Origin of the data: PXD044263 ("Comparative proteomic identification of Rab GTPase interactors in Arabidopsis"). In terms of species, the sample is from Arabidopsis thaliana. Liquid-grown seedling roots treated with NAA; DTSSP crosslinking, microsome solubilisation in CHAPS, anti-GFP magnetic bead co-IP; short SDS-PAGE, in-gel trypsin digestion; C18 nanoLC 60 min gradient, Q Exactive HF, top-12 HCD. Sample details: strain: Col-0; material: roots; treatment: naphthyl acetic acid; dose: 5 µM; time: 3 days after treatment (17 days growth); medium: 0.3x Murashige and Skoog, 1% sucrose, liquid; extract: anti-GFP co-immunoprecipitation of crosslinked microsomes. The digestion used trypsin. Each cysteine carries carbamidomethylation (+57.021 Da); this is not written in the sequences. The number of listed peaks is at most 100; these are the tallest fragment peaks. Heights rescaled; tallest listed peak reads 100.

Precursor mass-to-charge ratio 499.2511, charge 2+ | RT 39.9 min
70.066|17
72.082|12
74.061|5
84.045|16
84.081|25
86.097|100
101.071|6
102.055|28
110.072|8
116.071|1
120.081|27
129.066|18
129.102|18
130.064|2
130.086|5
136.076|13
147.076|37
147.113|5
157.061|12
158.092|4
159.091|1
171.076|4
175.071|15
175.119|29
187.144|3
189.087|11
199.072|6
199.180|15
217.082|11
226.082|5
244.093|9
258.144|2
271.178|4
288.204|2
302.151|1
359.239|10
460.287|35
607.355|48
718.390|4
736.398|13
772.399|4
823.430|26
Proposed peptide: SSSEFTALR
Chance of being right: 99%
Lower-ranked matches: none close
Mods: none; Calculated monoisotopic mass: 996.4876 Da; Cleavages seen: 7 of 8; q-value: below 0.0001; Precursor neutral mass: 996.488 Da
Peak labels: imm(T) (74.061), imm(E-H2O) (84.045), imm(L/I) (86.097), imm(E) (102.055), imm(F) (120.081), a2 (147.076), b2-H2O (157.061), y1-NH3 (158.092), b2 (175.071), y1 (175.119), internal SE-CO (189.087), internal SE-H2O (199.072), internal SE (217.082), b3-H2O (244.093), y2-NH3 (271.178), y2 (288.204), y3 (359.239), y4 (460.287), y5 (607.355), y6-H2O (718.390), y6 (736.398), y7 (823.430)